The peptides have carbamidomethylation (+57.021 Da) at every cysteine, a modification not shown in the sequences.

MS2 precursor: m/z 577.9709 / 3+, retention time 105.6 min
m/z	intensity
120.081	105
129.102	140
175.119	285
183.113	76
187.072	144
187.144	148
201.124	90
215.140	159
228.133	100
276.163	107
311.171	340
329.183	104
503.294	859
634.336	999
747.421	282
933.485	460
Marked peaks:
175.119: y1
276.163: y2
503.294: y4
634.336: y5
747.421: y6
933.485: y8
228.133: b3
329.183: b4
311.171: b4-H2O
187.072: internal GE
187.144: internal IT-CO
215.140: internal IT
Ranking:
- GGITLEEVGEIMNLTR	0.99
Elemental formula: C73H126N20O26S | Theoretical neutral mass: 1730.8873 Da | Precursor mass error: +2.1 ppm | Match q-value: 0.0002 | Order not fixed by the main ion series: G1-I3, L5-V8, G9-E10, N13-L14

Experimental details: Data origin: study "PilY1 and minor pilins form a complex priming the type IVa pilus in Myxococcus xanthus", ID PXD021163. Biological source: Myxococcus xanthus DK 1622. The enzyme used for digestion was trypsin. Mass spectrometer used: Q Exactive.